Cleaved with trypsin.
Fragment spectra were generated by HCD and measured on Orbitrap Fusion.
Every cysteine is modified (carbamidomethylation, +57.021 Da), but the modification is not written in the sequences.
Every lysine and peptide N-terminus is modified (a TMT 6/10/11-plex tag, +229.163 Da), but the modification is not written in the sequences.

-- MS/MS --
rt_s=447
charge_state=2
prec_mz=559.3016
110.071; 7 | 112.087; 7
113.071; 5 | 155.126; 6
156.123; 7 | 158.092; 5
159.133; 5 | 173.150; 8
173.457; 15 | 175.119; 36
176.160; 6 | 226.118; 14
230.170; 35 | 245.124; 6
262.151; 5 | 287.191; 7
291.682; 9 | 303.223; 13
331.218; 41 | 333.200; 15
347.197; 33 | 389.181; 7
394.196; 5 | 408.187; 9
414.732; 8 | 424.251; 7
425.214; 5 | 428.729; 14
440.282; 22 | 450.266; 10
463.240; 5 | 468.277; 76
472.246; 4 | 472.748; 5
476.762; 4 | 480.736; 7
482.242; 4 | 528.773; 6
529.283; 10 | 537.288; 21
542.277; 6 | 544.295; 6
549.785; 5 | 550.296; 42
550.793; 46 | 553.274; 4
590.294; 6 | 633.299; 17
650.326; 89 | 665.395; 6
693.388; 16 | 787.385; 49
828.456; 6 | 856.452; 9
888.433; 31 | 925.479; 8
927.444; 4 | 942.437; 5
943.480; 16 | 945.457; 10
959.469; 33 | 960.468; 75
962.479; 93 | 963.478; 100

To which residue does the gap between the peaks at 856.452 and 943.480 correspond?
The separation is 87.028, consistent with serine (S) at residue mass 87.032.

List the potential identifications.
1. THPQYSR (confidence 99%)

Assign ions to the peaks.
y5 650.326, b2 468.277, y6 787.385, precursor-17^2 550.793, precursor-18^2 550.296, b1 331.218, y1 175.119, whole tag 230.170, b4^2 347.197, a2 440.282, y5-17 633.299, b4 693.388, b6 943.480, internal-PQ 226.118, b5^2 428.729, a1 303.223, b2-18 450.266, b5 856.452, y3-17 408.187, b6-18 925.479, H immonium 110.071, R-17 immonium 112.087, internal-PQY 389.181, a5 828.456, y2-17 245.124, a4 665.395, y1-17 158.092, y3 425.214, b6^2 iso1 472.748, b6-18^2 463.240, y6^2 394.196, y2 262.151, y4 553.274, b6^2 472.246

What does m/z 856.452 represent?
The ion b5 gives the peak at m/z 856.452; it corresponds to the first 5 residues (THPQY), charge 1+.

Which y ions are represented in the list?
y1, y2, y3, y4, y5 and y6.

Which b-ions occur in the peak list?
b1, b2, b4, b5 and b6.

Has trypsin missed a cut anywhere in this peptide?
None were missed.